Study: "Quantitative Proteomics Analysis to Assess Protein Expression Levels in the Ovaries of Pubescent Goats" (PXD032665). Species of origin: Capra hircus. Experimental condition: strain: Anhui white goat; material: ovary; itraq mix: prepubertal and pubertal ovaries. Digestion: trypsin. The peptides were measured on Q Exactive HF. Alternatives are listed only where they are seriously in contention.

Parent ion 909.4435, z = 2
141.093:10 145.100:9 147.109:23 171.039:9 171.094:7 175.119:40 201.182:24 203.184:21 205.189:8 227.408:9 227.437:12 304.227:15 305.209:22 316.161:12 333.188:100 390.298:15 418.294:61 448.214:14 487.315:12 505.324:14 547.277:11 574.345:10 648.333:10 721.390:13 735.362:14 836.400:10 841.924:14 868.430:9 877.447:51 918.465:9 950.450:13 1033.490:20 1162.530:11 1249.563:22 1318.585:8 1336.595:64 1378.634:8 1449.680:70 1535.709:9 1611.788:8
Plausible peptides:
- (itraq8)-LSSEM(ox)NTSTVN(deam)SAR, 99%
PTMs: an iTRAQ 8-plex tag on the N-terminus, oxidation on M5 and deamidation on N11; Monoisotopic mass: 1816.8780 Da; Cleavages seen: 11 of 13; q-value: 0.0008; Observed mass: 1816.872 Da
Ions assigned:
| m/z | ion |
|---|---|
| 175.119 | y1 |
| 305.209 | cleaved tag |
| 316.161 | y3-NH3 |
| 333.188 | y3 |
| 390.298 | a1 |
| 418.294 | b1 |
| 448.214 | y4 |
| 487.315 | b2-H2O |
| 505.324 | b2 |
| 547.277 | y5 |
| 574.345 | b3-H2O |
| 648.333 | y6 |
| 721.390 | b4 |
| 735.362 | y7 |
| 836.400 | y8 |
| 868.430 | b5 |
| 877.447 | p-CH4SO^2 |
| 950.450 | y9 |
| 1033.490 | y10-CH4SO |
| 1162.530 | y11-CH4SO |
| 1249.563 | y12-CH4SO |
| 1336.595 | y13-CH4SO |